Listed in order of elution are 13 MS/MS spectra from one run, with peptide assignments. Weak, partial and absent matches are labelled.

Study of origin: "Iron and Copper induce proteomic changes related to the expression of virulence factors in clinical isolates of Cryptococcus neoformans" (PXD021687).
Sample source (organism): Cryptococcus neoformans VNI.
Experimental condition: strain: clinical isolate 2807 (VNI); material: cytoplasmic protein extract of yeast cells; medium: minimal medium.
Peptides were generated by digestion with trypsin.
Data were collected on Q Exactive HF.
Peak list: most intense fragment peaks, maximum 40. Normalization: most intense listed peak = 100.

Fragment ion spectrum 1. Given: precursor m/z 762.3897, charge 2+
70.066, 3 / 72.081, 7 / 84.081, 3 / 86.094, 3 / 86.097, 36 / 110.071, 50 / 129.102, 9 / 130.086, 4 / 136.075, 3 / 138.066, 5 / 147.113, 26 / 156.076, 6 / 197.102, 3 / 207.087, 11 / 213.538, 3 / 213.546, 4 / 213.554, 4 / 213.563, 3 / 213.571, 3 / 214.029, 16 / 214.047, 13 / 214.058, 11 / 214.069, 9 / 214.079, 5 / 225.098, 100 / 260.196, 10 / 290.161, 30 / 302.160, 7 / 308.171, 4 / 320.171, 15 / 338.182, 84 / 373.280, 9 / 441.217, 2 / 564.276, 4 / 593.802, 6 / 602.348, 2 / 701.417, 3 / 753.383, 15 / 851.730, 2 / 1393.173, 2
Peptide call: HSLPEGSDVNDLIK
Confidence in the match: confident
Mods: none | Mass error: +1.4 ppm | Explained intensity: 75% | Measured neutral mass: 1522.765 Da | Residues the ladder does not order: H1-S2, P4-E5, G6-D8, N10-D11
Annotated peaks: [(70.066, "imm(P)"), (72.081, "imm(V)"), (84.081, "imm(K-NH3)"), (86.097, "imm(L/I)"), (110.071, "imm(H)"), (129.102, "y1-H2O"), (130.086, "y1-NH3"), (147.113, "y1"), (197.102, "a2"), (207.087, "b2-H2O"), (225.098, "b2"), (260.196, "y2"), (320.171, "b3-H2O"), (338.182, "b3"), (373.280, "y3"), (564.276, "b5"), (593.802, "y11++"), (602.348, "y5"), (701.417, "y6"), (753.383, "p-H2O++")]

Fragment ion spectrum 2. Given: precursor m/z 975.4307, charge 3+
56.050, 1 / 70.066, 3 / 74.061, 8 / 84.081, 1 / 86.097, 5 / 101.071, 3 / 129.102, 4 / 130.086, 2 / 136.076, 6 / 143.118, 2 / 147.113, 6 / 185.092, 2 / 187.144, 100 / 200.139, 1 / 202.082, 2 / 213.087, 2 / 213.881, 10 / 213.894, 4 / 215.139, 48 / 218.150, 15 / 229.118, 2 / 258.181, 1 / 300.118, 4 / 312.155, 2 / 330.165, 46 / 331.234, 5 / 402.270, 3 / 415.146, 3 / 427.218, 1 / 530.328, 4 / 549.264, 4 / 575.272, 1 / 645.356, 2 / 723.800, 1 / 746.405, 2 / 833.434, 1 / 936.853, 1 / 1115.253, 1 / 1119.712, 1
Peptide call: TLDPSDSQYRGDYYNSNDSTDQAIAK
Confidence in the match: probable
Mods: none | Mass error: -1.4 ppm | Explained intensity: 92% | Measured neutral mass: 2923.270 Da | Residues the ladder does not order: T1-L2, S5-N15, S16-D18
Annotated peaks: [(70.066, "imm(P)"), (74.061, "y1++"), (84.081, "imm(K-NH3)"), (86.097, "imm(L/I)"), (101.071, "imm(Q)"), (129.102, "y1-H2O"), (130.086, "y1-NH3"), (136.076, "imm(Y)"), (147.113, "y1"), (185.092, "internal-PS"), (187.144, "a2"), (200.139, "y2-H2O"), (202.082, "internal-NS"), (213.087, "internal-DP"), (215.139, "b2"), (218.150, "y2"), (229.118, "internal-LD"), (300.118, "internal-DPS"), (312.155, "b3-H2O"), (330.165, "b3"), (331.234, "y3"), (402.270, "y4"), (415.146, "internal-DPSD"), (427.218, "b4"), (530.328, "y5"), (575.272, "y11++"), (645.356, "y6"), (746.405, "y7"), (833.434, "y8")]

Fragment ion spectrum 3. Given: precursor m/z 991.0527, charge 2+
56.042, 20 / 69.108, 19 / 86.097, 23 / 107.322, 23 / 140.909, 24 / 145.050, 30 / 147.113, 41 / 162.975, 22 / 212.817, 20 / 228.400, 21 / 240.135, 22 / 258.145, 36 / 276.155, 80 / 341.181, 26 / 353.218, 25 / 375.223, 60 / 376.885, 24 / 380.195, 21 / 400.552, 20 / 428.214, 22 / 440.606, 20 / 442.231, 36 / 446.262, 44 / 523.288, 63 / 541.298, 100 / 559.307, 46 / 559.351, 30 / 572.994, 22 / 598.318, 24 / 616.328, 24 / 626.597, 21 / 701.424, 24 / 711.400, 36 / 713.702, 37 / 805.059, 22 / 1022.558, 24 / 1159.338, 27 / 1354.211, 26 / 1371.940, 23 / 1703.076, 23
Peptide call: LGSTTVGITTPHGTVLAVEK
Confidence in the match: probable
Mods: none | Mass error: +0.9 ppm | Explained intensity: 50% | Measured neutral mass: 1980.091 Da | Residues the ladder does not order: L1-S3, T4-V6, I8-V15
Annotated peaks: [(86.097, "imm(L/I)"), (147.113, "y1"), (240.135, "b3-H2O"), (258.145, "b3"), (276.155, "y2"), (341.181, "b4-H2O"), (375.223, "y3"), (442.231, "b5-H2O"), (446.262, "y4"), (541.298, "b6-H2O"), (559.307, "b6"), (559.351, "y5"), (598.318, "b7-H2O"), (616.328, "b7"), (711.400, "b8-H2O")]

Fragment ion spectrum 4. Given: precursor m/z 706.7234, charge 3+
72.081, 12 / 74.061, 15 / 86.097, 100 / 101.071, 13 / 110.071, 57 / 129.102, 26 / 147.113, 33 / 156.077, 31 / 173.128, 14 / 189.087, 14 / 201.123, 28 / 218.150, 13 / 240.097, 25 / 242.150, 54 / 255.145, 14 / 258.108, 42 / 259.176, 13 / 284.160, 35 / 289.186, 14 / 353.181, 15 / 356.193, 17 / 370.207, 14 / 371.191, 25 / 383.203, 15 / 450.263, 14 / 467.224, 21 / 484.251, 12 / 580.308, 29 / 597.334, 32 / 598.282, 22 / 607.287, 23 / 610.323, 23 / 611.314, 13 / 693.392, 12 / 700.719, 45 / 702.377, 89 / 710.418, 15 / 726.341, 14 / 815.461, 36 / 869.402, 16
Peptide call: EQLGDKVQIAHPSALLEAAK
Confidence in the match: probable
Mods: none | Mass error: +0.1 ppm | Explained intensity: 52% | Measured neutral mass: 2117.148 Da | Residues the ladder does not order: E1-Q2, G4-H11, P12-E17
Annotated peaks: [(72.081, "imm(V)"), (74.061, "y1++"), (86.097, "imm(L/I)"), (101.071, "imm(Q)"), (110.071, "imm(H)"), (129.102, "y1-H2O"), (147.113, "y1"), (201.123, "y2-NH3"), (218.150, "y2"), (240.097, "b2-H2O"), (242.150, "internal-QL"), (258.108, "b2"), (289.186, "y3"), (353.181, "b3-H2O"), (371.191, "b3"), (450.263, "y9++"), (610.323, "b11++"), (700.719, "p-H2O+++")]

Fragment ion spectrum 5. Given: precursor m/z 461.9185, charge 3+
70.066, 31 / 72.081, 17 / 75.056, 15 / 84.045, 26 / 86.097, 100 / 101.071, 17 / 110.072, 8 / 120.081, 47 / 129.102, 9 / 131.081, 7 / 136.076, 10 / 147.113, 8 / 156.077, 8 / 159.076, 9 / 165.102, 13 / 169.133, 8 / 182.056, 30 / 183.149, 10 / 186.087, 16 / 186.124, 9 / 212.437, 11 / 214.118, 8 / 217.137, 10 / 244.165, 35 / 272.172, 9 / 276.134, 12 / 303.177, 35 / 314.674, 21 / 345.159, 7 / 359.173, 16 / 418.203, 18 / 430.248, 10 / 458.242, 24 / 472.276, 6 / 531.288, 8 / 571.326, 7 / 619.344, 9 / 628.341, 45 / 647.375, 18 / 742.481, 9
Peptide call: IMNVIGQPIDQR
Confidence in the match: confident
Mods: none | Mass error: -0.3 ppm | Explained intensity: 53% | Measured neutral mass: 1382.734 Da | Residues the ladder does not order: I1-N3, G6-Q7, Q11-R12
Annotated peaks: [(70.066, "imm(P)"), (72.081, "imm(V)"), (84.045, "imm(Q-NH3)"), (86.097, "imm(L/I)"), (101.071, "imm(Q)"), (186.087, "internal-GQ"), (186.124, "internal-NV-CO"), (214.118, "internal-NV"), (217.137, "a2"), (303.177, "y2"), (314.674, "y5++"), (345.159, "internal-MNV"), (359.173, "b3"), (418.203, "y3"), (430.248, "a4"), (458.242, "b4"), (531.288, "y4"), (571.326, "b5")]

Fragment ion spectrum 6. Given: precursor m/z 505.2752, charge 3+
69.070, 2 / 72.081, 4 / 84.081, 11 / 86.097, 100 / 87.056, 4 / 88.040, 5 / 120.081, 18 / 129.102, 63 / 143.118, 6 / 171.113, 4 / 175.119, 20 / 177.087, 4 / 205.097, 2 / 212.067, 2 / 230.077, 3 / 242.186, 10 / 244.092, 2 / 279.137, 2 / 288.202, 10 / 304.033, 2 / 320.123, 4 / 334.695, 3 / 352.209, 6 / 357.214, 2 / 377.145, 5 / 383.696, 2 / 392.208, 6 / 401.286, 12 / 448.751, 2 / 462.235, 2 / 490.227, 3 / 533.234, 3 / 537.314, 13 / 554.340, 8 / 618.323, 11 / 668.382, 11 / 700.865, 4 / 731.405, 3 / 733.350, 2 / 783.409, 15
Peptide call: APVTQSAQLSRAER
Confidence in the match: possible
Measured neutral mass: 1512.804 Da
Annotated peaks: [(72.081, "imm(V)"), (86.097, "imm(L/I)"), (175.119, "y1"), (618.323, "y5"), (731.405, "y6"), (783.409, "b8")]

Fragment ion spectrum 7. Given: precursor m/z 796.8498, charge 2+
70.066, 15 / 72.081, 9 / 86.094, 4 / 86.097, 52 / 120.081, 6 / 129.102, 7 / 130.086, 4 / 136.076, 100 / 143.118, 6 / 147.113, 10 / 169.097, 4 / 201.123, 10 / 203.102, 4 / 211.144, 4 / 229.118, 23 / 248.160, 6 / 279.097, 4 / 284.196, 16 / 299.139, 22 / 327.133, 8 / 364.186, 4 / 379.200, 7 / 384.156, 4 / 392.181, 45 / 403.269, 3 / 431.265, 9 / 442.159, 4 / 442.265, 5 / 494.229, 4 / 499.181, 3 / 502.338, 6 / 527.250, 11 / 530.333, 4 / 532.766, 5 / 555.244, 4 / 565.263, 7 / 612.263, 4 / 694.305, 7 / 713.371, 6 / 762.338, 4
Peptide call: LDYYGWTEADMTK
Confidence in the match: confident
Mods: none | Mass error: -0.9 ppm | Explained intensity: 76% | Measured neutral mass: 1591.685 Da | Residues the ladder does not order: L1-D2, W6-T7
Annotated peaks: [(86.097, "imm(L/I)"), (129.102, "y1-H2O"), (130.086, "y1-NH3"), (136.076, "imm(Y)"), (147.113, "y1"), (201.123, "a2"), (229.118, "b2"), (248.160, "y2"), (279.097, "internal-DY"), (299.139, "internal-YY-CO"), (327.133, "internal-YY"), (364.186, "a3"), (379.200, "y3"), (384.156, "internal-YYG"), (392.181, "b3"), (442.159, "internal-DYY"), (494.229, "y4"), (499.181, "internal-DYYG"), (527.250, "a4"), (555.244, "b4"), (565.263, "y5"), (612.263, "b5"), (694.305, "y6")]

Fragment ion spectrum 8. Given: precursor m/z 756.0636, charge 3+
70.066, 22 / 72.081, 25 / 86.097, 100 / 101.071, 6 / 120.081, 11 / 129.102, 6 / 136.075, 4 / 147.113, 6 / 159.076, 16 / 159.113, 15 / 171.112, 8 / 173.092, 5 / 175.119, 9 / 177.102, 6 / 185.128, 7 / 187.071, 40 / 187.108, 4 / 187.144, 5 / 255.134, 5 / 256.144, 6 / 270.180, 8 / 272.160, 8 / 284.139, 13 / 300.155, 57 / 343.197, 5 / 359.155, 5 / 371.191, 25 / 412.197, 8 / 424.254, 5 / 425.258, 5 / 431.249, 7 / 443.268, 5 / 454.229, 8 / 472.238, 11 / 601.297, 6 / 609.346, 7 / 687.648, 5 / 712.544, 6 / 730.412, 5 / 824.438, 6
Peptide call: DALATFGMLEGSHPNIAPLRR
Confidence in the match: probable
Mods: none | Mass error: +0.1 ppm | Explained intensity: 68% | Measured neutral mass: 2265.169 Da | Residues the ladder does not order: D1-A2, G7-M8, L9-E10, G11-R20
Annotated peaks: [(70.066, "imm(P)"), (86.097, "imm(L/I)"), (120.081, "imm(F)"), (159.076, "a2"), (173.092, "internal-AT"), (175.119, "y1"), (185.128, "internal-AL"), (187.071, "b2"), (272.160, "a3"), (300.155, "b3"), (343.197, "a4"), (371.191, "b4"), (454.229, "b5-H2O"), (472.238, "b5"), (601.297, "b6-H2O"), (609.346, "y11++"), (730.412, "y13++"), (824.438, "y15++")]

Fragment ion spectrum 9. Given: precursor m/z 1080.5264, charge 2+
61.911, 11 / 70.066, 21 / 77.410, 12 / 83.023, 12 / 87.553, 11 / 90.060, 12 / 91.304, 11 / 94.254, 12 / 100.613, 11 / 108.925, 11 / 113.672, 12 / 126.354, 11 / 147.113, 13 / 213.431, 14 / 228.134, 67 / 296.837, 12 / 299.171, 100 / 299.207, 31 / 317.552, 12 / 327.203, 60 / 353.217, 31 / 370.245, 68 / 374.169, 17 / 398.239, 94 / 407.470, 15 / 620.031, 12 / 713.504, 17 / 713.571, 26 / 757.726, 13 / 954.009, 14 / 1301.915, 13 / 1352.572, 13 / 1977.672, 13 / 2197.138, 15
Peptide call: GVAVAPFEELPANPTEEDFK
Confidence in the match: possible
Measured neutral mass: 2159.038 Da
Annotated peaks: [(70.066, "imm(P)"), (147.113, "y1"), (228.134, "b3"), (299.207, "a4"), (327.203, "b4"), (370.245, "a5"), (374.169, "internal-PFE"), (398.239, "b5")]

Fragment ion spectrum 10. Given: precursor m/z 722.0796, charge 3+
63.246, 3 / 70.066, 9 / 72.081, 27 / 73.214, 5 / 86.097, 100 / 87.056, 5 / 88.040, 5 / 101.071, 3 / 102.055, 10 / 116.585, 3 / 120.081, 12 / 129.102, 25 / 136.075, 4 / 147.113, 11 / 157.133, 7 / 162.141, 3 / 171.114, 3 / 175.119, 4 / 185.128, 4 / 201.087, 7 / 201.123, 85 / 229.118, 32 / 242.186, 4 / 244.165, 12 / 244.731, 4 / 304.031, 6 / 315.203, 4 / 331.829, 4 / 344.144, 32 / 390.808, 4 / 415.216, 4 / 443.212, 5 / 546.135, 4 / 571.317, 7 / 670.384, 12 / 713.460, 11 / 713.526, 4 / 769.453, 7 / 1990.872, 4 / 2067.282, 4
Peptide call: DLDVEELIIKNIVVQQAPK
Confidence in the match: confident
Mods: none | Mass error: +0.9 ppm | Explained intensity: 80% | Measured neutral mass: 2163.217 Da | Residues the ladder does not order: D1-L2, E5-I12
Annotated peaks: [(70.066, "imm(P)"), (72.081, "imm(V)"), (86.097, "imm(L/I)"), (87.056, "imm(N)"), (88.040, "a1"), (101.071, "imm(Q)"), (102.055, "imm(E)"), (129.102, "y1-H2O"), (147.113, "y1"), (201.123, "a2"), (229.118, "b2"), (242.186, "internal-IK"), (244.165, "y2"), (315.203, "y3"), (344.144, "b3"), (415.216, "a4"), (443.212, "b4"), (571.317, "y5"), (670.384, "y6"), (769.453, "y7")]

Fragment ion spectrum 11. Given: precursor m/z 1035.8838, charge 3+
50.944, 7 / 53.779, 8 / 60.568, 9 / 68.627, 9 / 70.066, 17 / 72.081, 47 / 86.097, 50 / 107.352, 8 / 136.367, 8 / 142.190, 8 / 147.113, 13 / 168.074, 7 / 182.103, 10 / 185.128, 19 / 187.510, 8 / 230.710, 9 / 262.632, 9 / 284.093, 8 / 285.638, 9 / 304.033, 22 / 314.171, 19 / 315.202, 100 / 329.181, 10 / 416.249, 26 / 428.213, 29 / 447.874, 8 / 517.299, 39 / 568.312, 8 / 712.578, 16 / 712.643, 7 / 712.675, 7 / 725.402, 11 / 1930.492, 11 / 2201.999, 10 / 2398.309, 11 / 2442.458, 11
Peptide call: LAENPNVSVLLVEAGVNNPSEITDITTPAK
Confidence in the match: possible
Measured neutral mass: 3104.630 Da
Annotated peaks: [(70.066, "imm(P)"), (72.081, "imm(V)"), (86.097, "imm(L/I)"), (147.113, "y1"), (185.128, "b2"), (314.171, "b3"), (315.202, "y3"), (416.249, "y4"), (428.213, "b4"), (517.299, "y5")]

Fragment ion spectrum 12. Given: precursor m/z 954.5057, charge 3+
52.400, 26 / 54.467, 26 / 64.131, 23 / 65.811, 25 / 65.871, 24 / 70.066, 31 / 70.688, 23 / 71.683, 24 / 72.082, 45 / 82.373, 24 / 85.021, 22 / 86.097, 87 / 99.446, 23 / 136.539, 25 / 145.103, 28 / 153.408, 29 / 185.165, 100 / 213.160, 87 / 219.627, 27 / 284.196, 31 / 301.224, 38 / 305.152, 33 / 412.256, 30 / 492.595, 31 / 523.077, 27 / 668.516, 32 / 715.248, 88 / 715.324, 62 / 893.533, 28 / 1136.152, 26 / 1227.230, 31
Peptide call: VIAQSTLWGIPIPAHTTALSFFDGYR
Confidence in the match: possible
Measured neutral mass: 2860.495 Da
Annotated peaks: [(70.066, "imm(P)"), (72.082, "imm(V)"), (86.097, "imm(L/I)"), (185.165, "a2"), (213.160, "b2"), (284.196, "b3"), (412.256, "b4")]

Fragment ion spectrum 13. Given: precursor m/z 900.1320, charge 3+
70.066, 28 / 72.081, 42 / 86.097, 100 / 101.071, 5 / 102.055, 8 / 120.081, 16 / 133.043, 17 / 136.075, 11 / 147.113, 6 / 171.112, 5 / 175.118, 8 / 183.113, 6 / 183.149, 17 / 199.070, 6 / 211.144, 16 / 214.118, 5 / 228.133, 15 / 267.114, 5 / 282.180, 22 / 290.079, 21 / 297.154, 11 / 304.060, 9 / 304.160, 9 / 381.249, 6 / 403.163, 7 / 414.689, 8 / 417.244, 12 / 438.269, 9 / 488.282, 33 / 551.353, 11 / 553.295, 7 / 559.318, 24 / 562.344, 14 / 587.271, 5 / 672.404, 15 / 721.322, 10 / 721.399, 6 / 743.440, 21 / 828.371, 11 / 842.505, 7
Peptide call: LPDNLSFEEGALC[+57.0215]EPLAVALAALER
Confidence in the match: probable
Mods: carbamidomethylation on C13 | Mass error: +2.1 ppm | Explained intensity: 79% | Measured neutral mass: 2697.374 Da | Residues the ladder does not order: L1-P2, D3-L5, S6-E14, P15-A17
Annotated peaks: [(70.066, "imm(P)"), (72.081, "imm(V)"), (86.097, "imm(L/I)"), (102.055, "imm(E)"), (120.081, "imm(F)"), (133.043, "imm(C(cam))"), (171.112, "internal-AV"), (175.118, "y1"), (183.149, "a2"), (211.144, "b2"), (228.133, "internal-NL"), (282.180, "internal-PLA"), (290.079, "internal-C[+57.0215]E"), (304.160, "y2"), (381.249, "internal-PLAV"), (403.163, "internal-LC[+57.0215]E"), (417.244, "y3"), (488.282, "y4"), (553.295, "b5"), (559.318, "y5"), (562.344, "y11++"), (672.404, "y6"), (743.440, "y7"), (842.505, "y8")]